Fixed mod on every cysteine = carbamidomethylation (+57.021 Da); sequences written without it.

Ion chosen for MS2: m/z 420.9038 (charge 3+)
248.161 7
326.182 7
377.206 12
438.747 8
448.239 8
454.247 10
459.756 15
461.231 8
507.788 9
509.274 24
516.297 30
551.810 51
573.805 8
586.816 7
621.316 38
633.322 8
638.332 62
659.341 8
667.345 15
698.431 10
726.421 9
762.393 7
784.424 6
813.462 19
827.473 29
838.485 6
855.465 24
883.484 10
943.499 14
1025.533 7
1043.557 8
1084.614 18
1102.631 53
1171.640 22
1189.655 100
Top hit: ASAIRLNSAETK 99%
Modified residues: none | Theoretical neutral mass: 1259.6834 Da | Error: +4.9 ppm | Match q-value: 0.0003 | Protein: Capsid and scaffold protein (A0A6M4B771) | Residues: 168-179 | Neutral mass: 1259.690 Da | Order not fixed by the main ion series: L6-N7, T11-K12
Assignments:
248.161 7 y2
326.182 7 unknown
377.206 12 y3
438.747 8 unknown
448.239 8 y4
454.247 10 unknown
459.756 15 y8++
461.231 8 unknown
507.788 9 y9-NH3++
509.274 24 unknown
516.297 30 y9++
551.810 51 y10++
573.805 8 unknown
586.816 7 y11-NH3++
621.316 38 unknown
633.322 8 unknown
638.332 62 unknown
659.341 8 unknown
667.345 15 unknown
698.431 10 a7
726.421 9 b7
762.393 7 y7
784.424 6 unknown
813.462 19 b8
827.473 29 unknown
838.485 6 unknown
855.465 24 unknown
883.484 10 unknown
943.499 14 unknown
1025.533 7 unknown
1043.557 8 unknown
1084.614 18 y10-H2O
1102.631 53 y10
1171.640 22 y11-H2O
1189.655 100 y11

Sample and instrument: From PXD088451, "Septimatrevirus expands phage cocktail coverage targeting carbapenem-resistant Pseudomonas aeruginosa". Proteins extracted in SDT buffer at 95°C, FASP digestion with trypsin, peptides extracted with formic acid/acetonitrile into PEG-preloaded vials; nanoLC (RSLC, 2-column, 108 min) DDA on timsTOF HT. Cleaved with trypsin. Acquisition was done on timsTOF HT.